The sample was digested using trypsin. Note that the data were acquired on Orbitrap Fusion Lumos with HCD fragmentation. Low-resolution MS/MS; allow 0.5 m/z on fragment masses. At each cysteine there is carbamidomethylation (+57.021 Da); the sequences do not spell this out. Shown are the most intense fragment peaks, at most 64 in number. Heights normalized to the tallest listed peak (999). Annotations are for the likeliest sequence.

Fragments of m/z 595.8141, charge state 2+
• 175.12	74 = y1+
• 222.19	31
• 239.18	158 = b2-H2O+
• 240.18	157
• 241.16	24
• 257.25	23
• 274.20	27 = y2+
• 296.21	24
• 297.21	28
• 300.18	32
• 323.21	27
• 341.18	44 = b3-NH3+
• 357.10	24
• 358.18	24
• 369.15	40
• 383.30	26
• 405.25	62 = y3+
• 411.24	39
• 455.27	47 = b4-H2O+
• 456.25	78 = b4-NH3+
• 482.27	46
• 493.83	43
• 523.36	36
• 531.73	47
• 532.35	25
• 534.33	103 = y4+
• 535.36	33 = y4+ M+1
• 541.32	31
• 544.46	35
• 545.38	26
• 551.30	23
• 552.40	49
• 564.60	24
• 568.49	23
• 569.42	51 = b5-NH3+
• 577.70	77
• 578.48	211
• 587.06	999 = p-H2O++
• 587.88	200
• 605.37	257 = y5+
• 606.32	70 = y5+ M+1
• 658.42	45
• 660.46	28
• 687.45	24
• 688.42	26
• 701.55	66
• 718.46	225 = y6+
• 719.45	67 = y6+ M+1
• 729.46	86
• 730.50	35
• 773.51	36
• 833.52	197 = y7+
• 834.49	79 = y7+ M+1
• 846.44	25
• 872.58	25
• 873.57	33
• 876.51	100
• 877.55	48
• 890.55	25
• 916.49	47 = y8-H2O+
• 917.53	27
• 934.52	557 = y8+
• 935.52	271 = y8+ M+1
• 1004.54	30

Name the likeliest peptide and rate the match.
QKTDLAEMVR
Reliability: confident
Other candidates: -

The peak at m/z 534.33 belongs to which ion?
What appears at m/z 534.33 is y4+, namely the last 4 residues (EMVR), charge 1+.

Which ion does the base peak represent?
The peak at m/z 587.06 comes from p-H2O++, that is, the whole peptide after loss of water.

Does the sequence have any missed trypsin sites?
The chain stayed uncut after K2, which makes 1.